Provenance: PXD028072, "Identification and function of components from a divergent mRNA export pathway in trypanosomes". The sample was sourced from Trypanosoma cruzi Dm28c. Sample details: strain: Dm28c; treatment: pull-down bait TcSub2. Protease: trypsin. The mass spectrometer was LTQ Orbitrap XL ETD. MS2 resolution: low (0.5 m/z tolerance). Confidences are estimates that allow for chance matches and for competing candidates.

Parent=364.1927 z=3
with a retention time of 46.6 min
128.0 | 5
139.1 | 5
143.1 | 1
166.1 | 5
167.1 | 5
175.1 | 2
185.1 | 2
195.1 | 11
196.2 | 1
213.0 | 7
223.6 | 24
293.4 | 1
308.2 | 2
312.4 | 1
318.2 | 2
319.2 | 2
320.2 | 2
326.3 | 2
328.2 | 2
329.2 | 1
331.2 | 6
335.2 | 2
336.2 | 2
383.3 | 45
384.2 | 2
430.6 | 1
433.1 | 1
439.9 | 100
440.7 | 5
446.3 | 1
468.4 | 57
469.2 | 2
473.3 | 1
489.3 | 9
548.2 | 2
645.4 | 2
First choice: (+42.01)-LGIGFDDRR
Confidence: 45%
Close rivals: (+42.01)-LGLGFDDRR - 45%
The sequence fits with Ile and with Leu.
Fragment assignments (top candidate):
128.0 a1
166.1 y2(2+)
195.1 b2-H2O
223.6 y3(2+)
326.3 b3
331.2 y2
383.3 b4 or y6(2+)
439.9 y7(2+)
468.4 y8(2+)
645.4 b6